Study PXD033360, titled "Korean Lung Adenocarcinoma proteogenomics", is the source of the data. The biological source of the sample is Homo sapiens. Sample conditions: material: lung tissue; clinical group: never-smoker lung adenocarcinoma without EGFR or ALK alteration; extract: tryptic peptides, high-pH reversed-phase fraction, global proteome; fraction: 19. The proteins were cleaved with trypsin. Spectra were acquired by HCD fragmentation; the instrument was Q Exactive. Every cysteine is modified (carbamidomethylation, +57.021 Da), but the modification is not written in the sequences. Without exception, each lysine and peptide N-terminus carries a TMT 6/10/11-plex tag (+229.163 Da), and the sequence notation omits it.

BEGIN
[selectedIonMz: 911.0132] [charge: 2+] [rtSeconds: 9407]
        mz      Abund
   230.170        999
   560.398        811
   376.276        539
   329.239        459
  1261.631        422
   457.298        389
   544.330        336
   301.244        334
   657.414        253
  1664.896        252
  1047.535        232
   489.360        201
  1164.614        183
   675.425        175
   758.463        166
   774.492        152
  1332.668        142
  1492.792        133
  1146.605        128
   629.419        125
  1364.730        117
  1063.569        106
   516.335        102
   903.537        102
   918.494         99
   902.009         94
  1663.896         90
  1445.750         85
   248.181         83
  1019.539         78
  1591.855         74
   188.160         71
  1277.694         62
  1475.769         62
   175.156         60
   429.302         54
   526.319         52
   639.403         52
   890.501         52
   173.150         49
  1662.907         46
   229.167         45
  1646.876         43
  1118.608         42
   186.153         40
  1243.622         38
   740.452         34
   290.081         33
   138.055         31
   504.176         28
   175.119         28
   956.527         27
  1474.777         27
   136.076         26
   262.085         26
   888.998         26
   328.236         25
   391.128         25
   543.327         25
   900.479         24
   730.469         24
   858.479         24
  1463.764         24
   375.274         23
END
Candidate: VQSLTCEVDALK 0.99
Mass error: -0.0 ppm
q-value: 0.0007
Protein match: Vimentin (VIM, P08670)
Stretches of unproven order: none
Identified fragments: 230.170 -> tag ion; 262.085 -> int(TC); 290.081 -> int(CE); 301.244 -> a1; 329.239 -> b1; 376.276 -> y1; 391.128 -> int(TCE); 429.302 -> a2; 457.298 -> b2; 489.360 -> y2; 504.176 -> int(CEVD); 516.335 -> a3; 526.319 -> b3-H2O; 544.330 -> b3; 560.398 -> y3; 629.419 -> a4; 639.403 -> b4-H2O; 657.414 -> b4; 675.425 -> y4; 730.469 -> a5; 740.452 -> b5-H2O; 758.463 -> b5; 774.492 -> y5; 890.501 -> a6; 900.479 -> b6-H2O; 902.009 -> p-H2O++; 903.537 -> y6; 918.494 -> b6; 1019.539 -> a7; 1047.535 -> b7; 1063.569 -> y7; 1118.608 -> a8; 1146.605 -> b8; 1164.614 -> y8; 1243.622 -> b9-H2O; 1261.631 -> b9; 1277.694 -> y9; 1332.668 -> b10; 1364.730 -> y10; 1445.750 -> b11; 1474.777 -> y11-H2O; 1475.769 -> y11-NH3; 1492.792 -> y11